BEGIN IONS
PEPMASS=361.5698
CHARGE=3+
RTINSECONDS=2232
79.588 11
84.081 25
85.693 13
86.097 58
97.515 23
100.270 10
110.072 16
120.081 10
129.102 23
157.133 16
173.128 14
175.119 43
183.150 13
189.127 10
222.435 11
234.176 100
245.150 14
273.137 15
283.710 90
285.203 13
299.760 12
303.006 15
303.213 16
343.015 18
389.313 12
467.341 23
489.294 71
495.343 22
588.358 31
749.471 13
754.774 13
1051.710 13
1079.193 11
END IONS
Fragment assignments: 175.12 (y1); 303.21 (y2); 489.29 (y3); 245.15 (y3(2+)); 588.36 (y4); 285.20 (b2); 495.34 (b4); 84.08 (immonium K-17); 86.10 (immonium L/I)
Peptide call: RKPLVWKR
Probability correct: 0.99
Molecular formula: C51H87N17O9; Calculated mass: 1081.6873 Da; Mass error: +0.3 ppm; Matched intensity: 37%; Bonds covered: 5 of 7; Precursor neutral mass: 1081.688 Da

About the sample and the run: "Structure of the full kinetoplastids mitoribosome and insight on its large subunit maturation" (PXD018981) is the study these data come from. Organisms in this study: Leishmania tarentolae and Trypanosoma cruzi cruzi. Enzymatic digestion was performed using trypsin. Instrument | Q Exactive.